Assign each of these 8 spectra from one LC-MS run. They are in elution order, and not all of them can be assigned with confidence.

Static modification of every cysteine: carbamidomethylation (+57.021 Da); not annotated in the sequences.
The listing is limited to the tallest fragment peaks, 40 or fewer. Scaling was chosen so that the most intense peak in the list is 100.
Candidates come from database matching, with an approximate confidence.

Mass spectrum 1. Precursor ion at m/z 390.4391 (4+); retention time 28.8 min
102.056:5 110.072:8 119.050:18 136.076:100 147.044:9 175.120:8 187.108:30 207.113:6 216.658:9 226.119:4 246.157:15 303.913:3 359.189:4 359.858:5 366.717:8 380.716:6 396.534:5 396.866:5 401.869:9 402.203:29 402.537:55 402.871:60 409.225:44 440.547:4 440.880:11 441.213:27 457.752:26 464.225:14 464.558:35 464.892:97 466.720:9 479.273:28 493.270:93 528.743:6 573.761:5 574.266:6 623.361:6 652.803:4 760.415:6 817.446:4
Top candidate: none found

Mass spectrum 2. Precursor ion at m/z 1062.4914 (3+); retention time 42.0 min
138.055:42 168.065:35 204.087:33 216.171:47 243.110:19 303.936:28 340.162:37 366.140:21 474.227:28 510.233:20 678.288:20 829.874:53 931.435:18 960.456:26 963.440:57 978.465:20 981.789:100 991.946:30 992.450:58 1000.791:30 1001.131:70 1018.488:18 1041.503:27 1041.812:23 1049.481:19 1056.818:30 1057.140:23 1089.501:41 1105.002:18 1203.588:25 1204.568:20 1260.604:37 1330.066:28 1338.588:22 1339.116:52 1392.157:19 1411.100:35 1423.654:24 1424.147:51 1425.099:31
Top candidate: GGAGPP(+15.99)GPEGGKGPAGPP(+15.99)GPP(+15.99)GASGSP(+15.99)GLQGM(+15.99)P(+15.99)GER (very low, 35%); else none of these (moderate, 65%)
Peak assignments:
* 243.110 = b(4)
* 340.162 = b(5)
* 474.227 = y(4)
* 510.233 = b(7)
* 678.288 = y(6)
* 829.874 = y(17)^2+
* 931.435 = y(20)-CH4SO^2+
* 960.456 = b(12)-H2O
* 963.440 = y(20)^2+
* 978.465 = b(12)
* 991.946 = y(21)^2+
* 992.450 = y(21)^2+ iso1
* 1000.791 = y(33)^3+
* 1001.131 = y(33)^3+ iso1
* 1056.818 = precursor-NH3^3+
* 1089.501 = y(10)
* 1203.588 = b(15)
* 1260.604 = b(16)
* 1423.654 = y(31)^2+
* 1424.147 = y(31)^2+ iso1

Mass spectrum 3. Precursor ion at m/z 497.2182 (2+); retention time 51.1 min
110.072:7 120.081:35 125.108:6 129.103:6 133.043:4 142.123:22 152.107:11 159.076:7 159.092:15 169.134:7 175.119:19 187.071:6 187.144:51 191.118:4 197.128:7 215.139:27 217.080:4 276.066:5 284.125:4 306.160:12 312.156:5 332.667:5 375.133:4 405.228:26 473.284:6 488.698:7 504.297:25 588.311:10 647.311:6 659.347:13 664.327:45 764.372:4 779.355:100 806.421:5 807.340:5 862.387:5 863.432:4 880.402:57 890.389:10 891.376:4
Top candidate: WCTFHDK (low, 45%); else none of these (low, 55%)
Peak assignments:
* 110.072 = immonium H
* 120.081 = immonium F
* 129.103 = y(1)-H2O
* 133.043 = immonium C(cam)
* 159.092 = immonium W
* 488.698 = precursor-NH3^2+
* 647.311 = y(5)
* 807.340 = y(6)

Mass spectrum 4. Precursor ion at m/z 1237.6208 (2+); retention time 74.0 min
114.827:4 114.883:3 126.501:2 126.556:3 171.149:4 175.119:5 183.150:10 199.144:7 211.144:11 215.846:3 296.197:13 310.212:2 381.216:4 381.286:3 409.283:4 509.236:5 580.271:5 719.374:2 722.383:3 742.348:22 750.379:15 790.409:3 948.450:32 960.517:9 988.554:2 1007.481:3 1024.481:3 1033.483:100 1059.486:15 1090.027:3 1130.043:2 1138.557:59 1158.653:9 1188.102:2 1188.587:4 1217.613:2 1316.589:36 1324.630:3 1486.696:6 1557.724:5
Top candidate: VVPLP(+15.99)GPP(+15.99)GAAGLP(+15.99)GSP(+15.99)GFP(+15.99)GPQGDR (very low, 35%); else none of these (moderate, 65%)
Peak assignments:
* 171.149 = a(2)
* 175.119 = y(1)
* 183.150 = internal PL-CO
* 199.144 = b(2)
* 211.144 = internal PL
* 296.197 = b(3)
* 310.212 = internal VPL
* 381.216 = internal PLP(+15.99)G
* 381.286 = a(4)
* 409.283 = b(4)
* 509.236 = internal P(+15.99)GPP(+15.99)GA
* 742.348 = y(7)
* 948.450 = y(20)^2+
* 988.554 = b(11)
* 1024.481 = y(22)-H2O^2+
* 1033.483 = y(22)^2+
* 1059.486 = y(10)
* 1090.027 = y(23)^2+
* 1130.043 = y(24)-NH3^2+
* 1138.557 = y(24)^2+
* 1158.653 = b(13)
* 1316.589 = y(13)
* 1486.696 = y(15)
* 1557.724 = y(16)

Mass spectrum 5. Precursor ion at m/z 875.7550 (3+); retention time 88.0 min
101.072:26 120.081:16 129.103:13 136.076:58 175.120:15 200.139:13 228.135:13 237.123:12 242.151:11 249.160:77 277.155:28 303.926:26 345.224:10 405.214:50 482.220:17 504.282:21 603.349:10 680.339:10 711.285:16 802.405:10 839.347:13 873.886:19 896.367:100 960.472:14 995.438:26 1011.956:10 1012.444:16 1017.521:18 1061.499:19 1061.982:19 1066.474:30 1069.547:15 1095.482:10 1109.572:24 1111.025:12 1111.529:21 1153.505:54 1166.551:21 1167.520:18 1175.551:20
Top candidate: YIQVVYLHN(+0.98)NNISAVGQNDFCR (low, 40%); else YIQVVYLHNN(+0.98)NISAVGQNDFCR (very low, 30%); else YIQVVYLHNNN(+0.98)ISAVGQNDFCR (very low, 30%)
The doubt is over which residue is modified.
Protein: Decorin (Dcn, P28654); Protein positions: 288-309; Species: Mus musculus
Peak assignments under the best match:
* 101.072 = immonium Q
* 120.081 = immonium F
* 136.076 = immonium Y
* 175.120 = y(1)
* 200.139 = internal QV-CO
* 228.135 = internal QV
* 242.151 = internal IQ
* 249.160 = a(2)
* 277.155 = b(2)
* 405.214 = b(3)
* 482.220 = y(3)
* 504.282 = b(4)
* 603.349 = b(5)
* 680.339 = b(11)^2+
* 711.285 = y(5)
* 839.347 = y(6)
* 873.886 = y(15)^2+
* 896.367 = y(7)
* 995.438 = y(8)
* 1011.956 = y(17)^2+
* 1061.499 = y(18)^2+
* 1066.474 = y(9)
* 1111.025 = y(19)^2+
* 1111.529 = y(19)^2+ iso1
* 1153.505 = y(10)
* 1166.551 = y(20)-NH3^2+

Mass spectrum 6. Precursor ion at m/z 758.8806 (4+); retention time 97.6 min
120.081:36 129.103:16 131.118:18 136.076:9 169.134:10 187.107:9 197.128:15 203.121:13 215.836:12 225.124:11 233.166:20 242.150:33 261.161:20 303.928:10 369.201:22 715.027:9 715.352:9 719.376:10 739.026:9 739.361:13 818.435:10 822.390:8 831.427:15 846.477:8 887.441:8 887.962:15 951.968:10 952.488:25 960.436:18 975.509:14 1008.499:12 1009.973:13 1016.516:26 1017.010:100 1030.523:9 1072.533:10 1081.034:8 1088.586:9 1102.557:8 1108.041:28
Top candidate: IFVGSSQVPVVFENTDLHSYVVMN(+0.98)HGR (low, 60%); else IFVGSSQVPVVFEN(+0.98)TDLHSYVVMNHGR (very low, 25%); else none of these (very low, 15%)
The doubt is over which residue is modified.
Protein: Nidogen-1 (Nid1, P10493); Protein positions: 440-466; Species: Mus musculus
Peak assignments under the best match:
* 120.081 = immonium F
* 136.076 = immonium Y
* 233.166 = a(2)
* 261.161 = b(2)
* 369.201 = y(3)
* 719.376 = b(7)
* 739.026 = y(19)^3+
* 739.361 = y(19)^3+ iso1
* 818.435 = b(8)
* 822.390 = y(14)^2+
* 960.436 = y(16)^2+
* 1009.973 = y(17)^2+
* 1108.041 = y(19)^2+

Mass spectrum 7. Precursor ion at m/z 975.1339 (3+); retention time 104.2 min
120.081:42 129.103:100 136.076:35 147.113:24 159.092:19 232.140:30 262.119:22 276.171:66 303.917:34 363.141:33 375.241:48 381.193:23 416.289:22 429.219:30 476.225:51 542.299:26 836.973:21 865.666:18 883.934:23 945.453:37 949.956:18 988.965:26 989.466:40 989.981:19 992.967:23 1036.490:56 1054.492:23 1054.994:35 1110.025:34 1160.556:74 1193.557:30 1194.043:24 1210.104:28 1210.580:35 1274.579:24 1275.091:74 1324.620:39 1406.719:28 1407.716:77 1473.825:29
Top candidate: FKVYNYMSPTFCDHCGSLLWGLVK selected as M+1 (high, 85%); else none of these (very low, 15%)
PTMs: only the fixed ones; Calculated monoisotopic mass: 2921.3703 Da; Protein: Protein kinase C delta type (Prkcd, P28867); Protein positions: 233-256; Species: Mus musculus
Peak assignments:
* 120.081 = immonium F
* 129.103 = y(1)-H2O
* 136.076 = immonium Y
* 147.113 = y(1)
* 159.092 = immonium W
* 276.171 = b(2)
* 375.241 = b(3)
* 416.289 = y(4)
* 945.453 = y(16)^2+
* 988.965 = y(17)^2+
* 989.466 = y(17)^2+ iso1
* 1054.492 = y(18)^2+
* 1054.994 = y(18)^2+ iso1
* 1274.579 = y(21)^2+
* 1275.091 = y(21)^2+ iso1

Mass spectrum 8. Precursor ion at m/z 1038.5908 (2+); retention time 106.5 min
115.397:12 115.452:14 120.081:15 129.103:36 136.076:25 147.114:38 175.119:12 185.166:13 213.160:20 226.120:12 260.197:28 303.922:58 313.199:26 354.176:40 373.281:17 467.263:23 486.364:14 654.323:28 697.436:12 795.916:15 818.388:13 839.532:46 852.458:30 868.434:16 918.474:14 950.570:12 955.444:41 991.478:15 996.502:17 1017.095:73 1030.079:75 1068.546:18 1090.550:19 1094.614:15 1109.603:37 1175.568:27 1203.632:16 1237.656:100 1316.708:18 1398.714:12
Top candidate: (+43.01)-LRPEDITQIQPQQLLLK (moderate, 70%); else none of these (very low, 30%)
Peak assignments:
* 129.103 = a(1)
* 147.114 = y(1)
* 226.120 = internal QP
* 260.197 = y(2)
* 313.199 = b(2)
* 354.176 = internal QPQ
* 373.281 = y(3)
* 467.263 = internal QIQP
* 486.364 = y(4)
* 654.323 = b(5)
* 795.916 = b(13)^2+
* 839.532 = y(7)
* 852.458 = b(14)^2+
* 950.570 = y(8)-NH3
* 996.502 = b(8)
* 1030.079 = precursor-NH3^2+
* 1109.603 = b(9)
* 1237.656 = b(10)
* 1316.708 = b(11)-H2O

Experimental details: The sample is from Mus musculus. Sample details: genotype: wild type; health: healthy. The protease here was trypsin. Instrument: Q Exactive HF-X; fragmentation: HCD.